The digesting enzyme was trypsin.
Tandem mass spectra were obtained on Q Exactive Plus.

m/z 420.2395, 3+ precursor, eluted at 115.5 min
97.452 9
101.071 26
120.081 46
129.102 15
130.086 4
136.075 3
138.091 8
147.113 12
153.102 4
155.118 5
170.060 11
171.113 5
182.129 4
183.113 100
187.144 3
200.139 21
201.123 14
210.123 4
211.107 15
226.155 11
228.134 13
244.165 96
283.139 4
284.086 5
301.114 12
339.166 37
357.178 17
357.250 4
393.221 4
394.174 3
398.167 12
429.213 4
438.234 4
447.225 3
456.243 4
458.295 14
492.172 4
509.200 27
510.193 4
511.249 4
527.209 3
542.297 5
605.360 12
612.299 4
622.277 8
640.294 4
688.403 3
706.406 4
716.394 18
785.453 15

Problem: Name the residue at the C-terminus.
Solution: Lysine (K).

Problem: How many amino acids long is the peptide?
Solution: It has 11 residues.

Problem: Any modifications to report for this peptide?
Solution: No modification to report.

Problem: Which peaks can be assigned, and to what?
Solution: 147.113 is y1+, 244.165 is y2+, 357.250 is y3+, 458.295 is y4+, 605.360 is y5+, 706.406 is y6+, 357.178 is b3+, 456.243 is b4+, 129.102 is y1-H2O+, 130.086 is y1-NH3+, 226.155 is y2-H2O+, 688.403 is y6-H2O+, 785.453 is y7-H2O+, 211.107 is b2-H2O+, 339.166 is b3-H2O+, 438.234 is b4-H2O+, 201.123 is a2+, 200.139 is int. VQ-CO, 228.134 is int. VQ, 447.225 is int. PTFT, 101.071 is Imm-Q, 120.081 is Imm-F

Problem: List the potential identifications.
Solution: EVQVPTFTIPK
Probability: 0.99

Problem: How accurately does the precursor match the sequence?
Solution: Calc. m/z 420.2396, error -0.2 ppm.

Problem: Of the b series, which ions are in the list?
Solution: b3 and b4.